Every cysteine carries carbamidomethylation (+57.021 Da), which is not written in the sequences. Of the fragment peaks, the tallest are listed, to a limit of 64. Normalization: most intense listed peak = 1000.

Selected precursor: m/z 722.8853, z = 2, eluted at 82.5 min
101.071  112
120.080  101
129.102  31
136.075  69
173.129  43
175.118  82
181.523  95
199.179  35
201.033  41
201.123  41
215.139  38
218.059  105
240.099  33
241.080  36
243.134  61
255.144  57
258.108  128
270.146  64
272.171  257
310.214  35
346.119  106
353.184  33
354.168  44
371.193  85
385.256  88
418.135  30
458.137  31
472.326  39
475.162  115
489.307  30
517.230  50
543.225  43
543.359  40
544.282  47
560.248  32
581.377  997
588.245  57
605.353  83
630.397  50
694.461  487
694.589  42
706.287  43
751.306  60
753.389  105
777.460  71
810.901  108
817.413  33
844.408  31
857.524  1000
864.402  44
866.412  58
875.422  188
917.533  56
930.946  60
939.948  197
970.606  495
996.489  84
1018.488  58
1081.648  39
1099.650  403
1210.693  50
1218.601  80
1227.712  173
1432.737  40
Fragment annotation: [(175.118, "y1 +R"), (272.171, "y2 +P"), (385.256, "y3 +I"), (581.377, "y5 +PV"), (694.461, "y6 +L"), (857.524, "y7 +Y"), (970.606, "y8 +L"), (1099.650, "y9 +E"), (1227.712, "y10 +Q"), (218.059, "b2 +GC"), (346.119, "b3 +Q"), (475.162, "b4 +E"), (588.245, "b5 +L"), (751.306, "b6 +Y"), (864.402, "b7 +L"), (255.144, "y2-NH3"), (1081.648, "y9-H2O"), (1210.693, "y10-NH3"), (605.353, "y10-H2O^2+"), (458.137, "b4-NH3"), (560.248, "a5"), (215.139, "internal EL-CO"), (240.099, "internal QE-H2O"), (243.134, "internal EL"), (258.108, "internal QE"), (310.214, "internal LPV"), (353.184, "internal QEL-H2O"), (371.193, "internal QEL"), (101.071, "immonium Q"), (136.075, "immonium Y")]
Possible identities:
1. GCQELYLPVIPR, 0.99
Modifications: only the fixed ones
Calculated monoisotopic mass: 1443.7544 Da
Matched intensity: 72%
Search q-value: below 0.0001
Protein match: Small-subunit processome Utp12 domain-containing protein (TGME49_203370, S8F2W4)
Protein positions: 508-519
Measured neutral mass: 1443.756 Da
Order not shown by the fragments: G1-C2, P8-V9
Probable second peptide in the scan: SSLEEDGDRVDADFSAALLR/3 at m/z 722.68, with y4 472.326, y5 543.359, y6 630.397, y7 777.460

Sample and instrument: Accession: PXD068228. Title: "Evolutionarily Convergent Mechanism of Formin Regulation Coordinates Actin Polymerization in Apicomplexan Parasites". Sample organism: Toxoplasma gondii ME49. Recorded for this sample: strain: ME49; extract: in-gel tryptic digest. Proteolysis: trypsin. Note that the instrument was Orbitrap Eclipse.